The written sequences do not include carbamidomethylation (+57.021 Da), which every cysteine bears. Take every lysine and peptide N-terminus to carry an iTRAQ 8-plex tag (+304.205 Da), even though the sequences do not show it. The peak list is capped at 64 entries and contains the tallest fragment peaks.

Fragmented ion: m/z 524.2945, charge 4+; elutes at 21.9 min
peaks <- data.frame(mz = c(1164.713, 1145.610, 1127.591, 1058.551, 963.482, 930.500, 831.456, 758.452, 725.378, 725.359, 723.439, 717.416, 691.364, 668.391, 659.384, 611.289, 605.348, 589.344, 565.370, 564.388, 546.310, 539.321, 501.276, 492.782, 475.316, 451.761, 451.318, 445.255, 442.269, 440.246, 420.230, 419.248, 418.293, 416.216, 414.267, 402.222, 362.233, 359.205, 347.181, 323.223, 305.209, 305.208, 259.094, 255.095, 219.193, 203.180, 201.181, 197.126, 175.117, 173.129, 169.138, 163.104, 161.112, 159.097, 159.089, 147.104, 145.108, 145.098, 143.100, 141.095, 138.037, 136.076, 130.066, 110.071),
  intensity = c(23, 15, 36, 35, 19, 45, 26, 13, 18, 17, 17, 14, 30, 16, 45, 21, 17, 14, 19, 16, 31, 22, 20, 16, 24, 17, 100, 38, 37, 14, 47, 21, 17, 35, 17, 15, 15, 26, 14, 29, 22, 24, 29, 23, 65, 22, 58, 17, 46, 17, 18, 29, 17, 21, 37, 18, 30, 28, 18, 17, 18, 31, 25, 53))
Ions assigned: y1 = 451.318 | y2 = 565.370 | y4 = 723.439 | b1 = 442.269 | b2 = 589.344 | b3++ = 359.205 | b4 = 831.456 | b4++ = 416.216 | b5 = 930.500 | b6++ = 501.276 | b7 = 1058.551 | b8 = 1145.610 | b8-H2O = 1127.591 | imm. H = 110.071
Ranked matches:
- HFQNVAGSLLGTNK - 0.90
Calculated monoisotopic mass: 2093.1843 Da
Precursor error: -16.9 ppm
Matched intensity: 28%
Backbone bonds with an ion: 11 of 13
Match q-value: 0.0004
Stretches of unproven order: G11-T12

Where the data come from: Sampled organism(s): Arachis hypogaea. Experimental condition: run type: fraction series; material: shell; extract: high-pH reversed-phase peptide fraction; itraq channels: mixed treatment conditions. Digest: trypsin. Run on TripleTOF 5600.